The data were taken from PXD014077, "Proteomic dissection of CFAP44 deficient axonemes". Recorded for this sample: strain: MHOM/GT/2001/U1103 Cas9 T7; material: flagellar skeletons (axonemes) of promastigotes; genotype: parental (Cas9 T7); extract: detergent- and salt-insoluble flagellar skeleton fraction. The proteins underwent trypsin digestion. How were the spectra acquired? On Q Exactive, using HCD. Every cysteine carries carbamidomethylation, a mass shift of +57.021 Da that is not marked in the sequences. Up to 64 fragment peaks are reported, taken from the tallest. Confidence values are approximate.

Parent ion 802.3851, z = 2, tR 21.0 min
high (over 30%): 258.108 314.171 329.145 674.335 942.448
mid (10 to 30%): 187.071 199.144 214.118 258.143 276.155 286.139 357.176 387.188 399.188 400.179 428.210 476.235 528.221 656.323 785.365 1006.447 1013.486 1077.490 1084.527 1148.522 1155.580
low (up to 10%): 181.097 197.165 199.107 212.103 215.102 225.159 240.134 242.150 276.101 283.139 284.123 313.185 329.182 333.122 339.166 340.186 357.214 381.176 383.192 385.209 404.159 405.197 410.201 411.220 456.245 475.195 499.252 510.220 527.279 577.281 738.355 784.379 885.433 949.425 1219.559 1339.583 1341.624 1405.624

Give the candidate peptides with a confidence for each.
VVDAAAAGM(+15.99)QPTAEEK [99%]

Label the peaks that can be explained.
PT-H2O internal	181.10
DA internal	187.07
PT internal	199.11
b2	199.14
AAA internal	214.12
VD internal	215.10
DAA internal	258.11
y2-H2O	258.14
M(+15.99)Q internal	276.10
y2	276.16
VDA internal	286.14
b3	314.17
DAAA internal	329.15
GM(+15.99)Q internal	333.12
VDAA internal	357.18
a4	357.21
b4	385.21
y3-H2O	387.19
PTAE internal	399.19
AGM(+15.99)Q internal	404.16
y3	405.20
b5	456.25
y4	476.24
b6	527.28
y5	577.28
y6-H2O	656.32
y6	674.34
y7-NH3	785.37
y8-CH4SO	885.43
y9-CH4SO	942.45
y8	949.43
y9	1006.45
y10-CH4SO	1013.49
y10	1077.49
y11-CH4SO	1084.53
y11	1148.52
y12	1219.56
y14-CH4SO	1341.62
y14	1405.62